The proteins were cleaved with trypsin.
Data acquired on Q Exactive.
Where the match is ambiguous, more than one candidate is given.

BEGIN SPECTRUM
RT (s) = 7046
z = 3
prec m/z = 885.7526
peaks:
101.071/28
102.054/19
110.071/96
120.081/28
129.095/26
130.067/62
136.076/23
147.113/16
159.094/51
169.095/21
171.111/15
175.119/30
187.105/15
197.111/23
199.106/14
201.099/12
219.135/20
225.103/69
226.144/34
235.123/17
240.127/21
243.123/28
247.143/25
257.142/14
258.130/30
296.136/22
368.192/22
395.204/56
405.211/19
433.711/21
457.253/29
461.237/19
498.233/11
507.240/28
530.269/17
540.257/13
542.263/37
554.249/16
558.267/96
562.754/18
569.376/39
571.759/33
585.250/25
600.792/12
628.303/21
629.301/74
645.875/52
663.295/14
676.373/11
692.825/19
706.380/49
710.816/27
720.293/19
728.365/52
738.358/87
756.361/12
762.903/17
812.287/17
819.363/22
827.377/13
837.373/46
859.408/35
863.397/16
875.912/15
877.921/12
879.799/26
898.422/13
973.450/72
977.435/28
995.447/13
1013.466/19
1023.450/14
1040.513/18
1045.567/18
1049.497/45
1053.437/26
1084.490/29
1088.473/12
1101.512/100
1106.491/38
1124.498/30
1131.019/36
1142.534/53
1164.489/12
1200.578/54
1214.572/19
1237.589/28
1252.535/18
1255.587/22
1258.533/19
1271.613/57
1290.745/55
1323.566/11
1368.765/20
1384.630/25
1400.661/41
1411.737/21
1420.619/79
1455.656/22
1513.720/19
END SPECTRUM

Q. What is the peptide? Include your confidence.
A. HSAVYPTQEELEAVQNMVSHTER - very strong

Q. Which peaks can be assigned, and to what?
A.
* 175.119 = y1
* 405.211 = y3
* 542.263 = y4
* 629.301 = y5
* 728.365 = y6
* 859.408 = y7
* 973.450 = y8
* 1101.512 = y9
* 1200.578 = y10
* 600.792 = y10^2+
* 1271.613 = y11
* 1400.661 = y12
* 1513.720 = y13
* 1049.497 = y18^2+
* 1131.019 = y19^2+
* 296.136 = b3
* 395.204 = b4
* 558.267 = b5
* 756.361 = b7
* 1013.466 = b9
* 507.240 = b9^2+
* 1142.534 = b10
* 571.759 = b10^2+
* 1255.587 = b11
* 628.303 = b11^2+
* 1384.630 = b12
* 692.825 = b12^2+
* 1455.656 = b13
* 1084.490 = y9-NH3
* 877.921 = y15-NH3^2+
* 540.257 = b5-H2O
* 738.358 = b7-H2O
* 433.711 = b8-H2O^2+
* 995.447 = b9-H2O
* 498.233 = b9-H2O^2+
* 1124.498 = b10-H2O
* 562.754 = b10-H2O^2+
* 1237.589 = b11-H2O
* 530.269 = a5
* 199.106 = internal PT
* 461.237 = internal VYPT
* 585.250 = internal PTQEE
* 101.071 = imm. Q
* 102.054 = imm. E
* 110.071 = imm. H
* 136.076 = imm. Y

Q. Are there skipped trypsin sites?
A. None.

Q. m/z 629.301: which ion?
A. Identity of m/z 629.301: y5 - the last 5 residues (SHTER), charge 1+.